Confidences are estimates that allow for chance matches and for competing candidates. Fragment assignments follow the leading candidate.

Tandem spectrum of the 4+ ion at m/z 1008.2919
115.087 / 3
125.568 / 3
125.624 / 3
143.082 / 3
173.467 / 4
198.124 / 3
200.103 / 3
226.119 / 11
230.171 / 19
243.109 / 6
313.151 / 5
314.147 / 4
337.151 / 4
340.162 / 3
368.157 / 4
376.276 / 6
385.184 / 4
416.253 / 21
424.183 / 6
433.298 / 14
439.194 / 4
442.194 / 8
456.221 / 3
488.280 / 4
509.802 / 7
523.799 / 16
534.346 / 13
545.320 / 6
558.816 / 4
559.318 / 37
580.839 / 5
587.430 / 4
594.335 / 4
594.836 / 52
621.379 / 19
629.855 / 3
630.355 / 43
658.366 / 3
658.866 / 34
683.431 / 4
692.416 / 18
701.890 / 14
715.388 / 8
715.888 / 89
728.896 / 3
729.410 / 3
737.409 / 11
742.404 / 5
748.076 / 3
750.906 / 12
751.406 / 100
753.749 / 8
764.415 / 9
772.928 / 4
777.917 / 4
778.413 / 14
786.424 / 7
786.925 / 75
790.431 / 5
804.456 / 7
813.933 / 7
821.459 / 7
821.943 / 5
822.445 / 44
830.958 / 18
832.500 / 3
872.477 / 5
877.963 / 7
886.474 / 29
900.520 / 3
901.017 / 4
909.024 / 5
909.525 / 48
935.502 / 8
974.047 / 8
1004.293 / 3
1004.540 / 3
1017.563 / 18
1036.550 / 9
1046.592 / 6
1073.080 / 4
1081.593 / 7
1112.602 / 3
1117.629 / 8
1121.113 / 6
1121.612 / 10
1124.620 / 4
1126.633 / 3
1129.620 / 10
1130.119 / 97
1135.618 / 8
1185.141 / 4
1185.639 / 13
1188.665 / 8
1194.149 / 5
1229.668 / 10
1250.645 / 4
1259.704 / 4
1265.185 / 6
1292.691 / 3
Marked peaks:
y(1) +K(tmt)	376.276
y(2) +G	433.298
y(3) +T	534.346
y(4) +S	621.379
y(5) +A	692.416
y(6) +E	821.459
y(7) +N	935.502
y(8) +T	1036.550
y(9) +V	1135.618
y(10) +D	1250.645
y(11)²⁺ +K(tmt)	804.456
y(13)²⁺ +PL	909.525
y(14)²⁺ +E	974.047
y(15)²⁺ +S	1017.563
y(16)²⁺ +Q	1081.593
y(17)²⁺ +P	1130.119
y(17)³⁺	753.749
y(18)²⁺ +Q	1194.149
y(19)²⁺ +A	1229.668
y(20)²⁺ +A	1265.185
b(1) +(tmt)-K(tmt)	587.430
b(3)²⁺ +ED	416.253
b(5)²⁺ +SG	488.280
b(6) +A	1046.592
b(6)²⁺	523.799
b(7) +A	1117.629
b(7)²⁺	559.318
b(8) +A	1188.665
b(8)²⁺	594.836
b(9) +A	1259.704
b(9)²⁺	630.355
b(10)²⁺ +G	658.866
b(11)²⁺ +N	715.888
b(12)²⁺ +A	751.406
b(13)²⁺ +A	786.925
b(14)²⁺ +A	822.445
b(15)²⁺ +Q	886.474
y(13)-NH3²⁺	901.017
y(16)-NH3²⁺	1073.080
y(17)-H2O²⁺	1121.113
y(17)-NH3²⁺	1121.612
y(18)-H2O²⁺	1185.141
y(18)-NH3²⁺	1185.639
b(4)-H2O	900.520
b(12)-H2O²⁺	742.404
b(13)-H2O²⁺	777.917
b(13)-NH3²⁺	778.413
b(14)-NH3²⁺	813.933
b(15)-NH3²⁺	877.963
AA-CO internal	115.087
AA internal	143.082
QP-CO internal	198.124
AQ internal	200.103
QP internal	226.119
AGN internal	243.109
PQS internal	313.151
AAGN internal	314.147
PQSE internal	442.194
PLK(tmt)D internal	683.431
cleaved tag	230.171
Possible peptides:
* (tmt)-K(tmt)EDSGAAAAGNAAAQPQSEPLK(tmt)DVTNEASTGK(tmt) | 99%
Modifications: a TMT 6/10/11-plex tag on the N-terminus, a TMT 6/10/11-plex tag on K1, a TMT 6/10/11-plex tag on K22 and a TMT 6/10/11-plex tag on K32
Chemical formula: C159[13C]16H289N43[15N]4O60
Calculated monoisotopic mass: 4029.1426 Da
Mass error: -1.0 ppm
Intensity explained: 83%
Backbone bonds with an ion: 28 of 31
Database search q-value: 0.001
Protein: RRM domain-containing protein (CTHT_0034440, G0S6C7)
Species: Chaetomium thermophilum

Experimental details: Species of origin: Thermochaetoides thermophila. Experimental condition: strain: CGMCC 3.17990; material: mycelium; medium: CCM medium; time: 3 days growth; temperature: 30, 50 and 55 °C mixed in one TMT set; fraction: 4. The protein sample was treated with trypsin for digestion. Instrument: Q Exactive Plus (fragmentation by HCD).